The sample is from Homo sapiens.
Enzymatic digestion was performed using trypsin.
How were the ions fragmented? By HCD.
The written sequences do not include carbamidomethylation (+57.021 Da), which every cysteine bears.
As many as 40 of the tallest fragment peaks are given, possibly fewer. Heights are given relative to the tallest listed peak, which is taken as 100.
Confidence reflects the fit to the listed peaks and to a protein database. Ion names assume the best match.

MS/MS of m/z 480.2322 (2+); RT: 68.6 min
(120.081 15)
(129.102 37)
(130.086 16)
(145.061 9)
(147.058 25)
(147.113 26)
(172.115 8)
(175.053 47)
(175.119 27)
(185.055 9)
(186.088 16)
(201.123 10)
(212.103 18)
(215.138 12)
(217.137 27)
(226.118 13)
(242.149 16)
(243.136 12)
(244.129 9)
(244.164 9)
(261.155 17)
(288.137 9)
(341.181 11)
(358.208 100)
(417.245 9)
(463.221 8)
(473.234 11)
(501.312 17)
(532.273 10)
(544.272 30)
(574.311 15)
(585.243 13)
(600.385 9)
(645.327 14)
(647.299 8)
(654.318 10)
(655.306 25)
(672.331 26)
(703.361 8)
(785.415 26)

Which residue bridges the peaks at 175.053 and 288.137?
A residue mass of 113.084, that of leucine or isoleucine (L/I), matches the observed gap of 113.084.

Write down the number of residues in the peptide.
A total of 8 residues.

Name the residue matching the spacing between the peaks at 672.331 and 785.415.
The two peaks differ by 113.084; this matches leucine or isoleucine (L/I), residue mass 113.084.

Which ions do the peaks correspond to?
147.113 = y(1) +K; 261.155 = y(2) +N; 358.208 = y(3) +P; 473.234 = y(4) +D; 544.272 = y(5) +A; 672.331 = y(6) +Q; 785.415 = y(7) +L; 175.053 = b(1) +(+43.01)-M; 288.137 = b(2) +L; 129.102 = y(1)-H2O; 130.086 = y(1)-NH3; 244.129 = y(2)-NH3; 341.181 = y(3)-NH3; 654.318 = y(6)-H2O; 655.306 = y(6)-NH3; 147.058 = a(1); 212.103 = internal-PN; 242.149 = internal-LQ

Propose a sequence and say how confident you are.
(+43.01)-MLQADPNK
Confidence in the match: firm